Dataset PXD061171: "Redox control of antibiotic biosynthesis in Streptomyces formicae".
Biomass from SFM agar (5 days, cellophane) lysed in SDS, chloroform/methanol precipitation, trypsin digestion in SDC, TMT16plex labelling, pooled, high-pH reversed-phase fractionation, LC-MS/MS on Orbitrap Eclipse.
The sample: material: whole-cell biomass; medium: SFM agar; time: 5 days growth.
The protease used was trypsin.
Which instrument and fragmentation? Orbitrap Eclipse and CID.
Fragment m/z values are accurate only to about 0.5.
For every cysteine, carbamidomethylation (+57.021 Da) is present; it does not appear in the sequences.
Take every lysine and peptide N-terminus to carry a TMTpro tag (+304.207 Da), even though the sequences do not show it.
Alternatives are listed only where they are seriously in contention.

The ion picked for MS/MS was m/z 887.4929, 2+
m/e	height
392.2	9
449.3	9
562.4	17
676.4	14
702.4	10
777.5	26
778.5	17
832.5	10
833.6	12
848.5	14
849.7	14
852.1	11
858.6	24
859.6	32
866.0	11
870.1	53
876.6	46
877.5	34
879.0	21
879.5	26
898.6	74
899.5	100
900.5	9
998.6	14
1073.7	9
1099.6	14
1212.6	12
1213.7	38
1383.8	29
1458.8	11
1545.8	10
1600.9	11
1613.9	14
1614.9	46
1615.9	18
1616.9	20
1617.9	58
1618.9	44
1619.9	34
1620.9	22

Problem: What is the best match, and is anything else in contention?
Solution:
  SGINTVPVGQAEAAR [firm]

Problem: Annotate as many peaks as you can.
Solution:
392.2 → b1
449.3 → b2
562.4 → b3
676.4 → b4
702.4 → y7
777.5 → b5
848.5 → a6
858.6 → b6-18
859.6 → b6-17
876.6 → b6
898.6 → y9
1212.6 → y12

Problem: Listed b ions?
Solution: b1, b2, b3, b4, b5 and b6.

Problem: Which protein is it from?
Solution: Amino acid ABC transporter permease (J4032_09025, A0ABY3WJZ4), residues 113 to 127 (not unique: other genes encoding it, 1).

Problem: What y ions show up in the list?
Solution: y7, y9 and y12.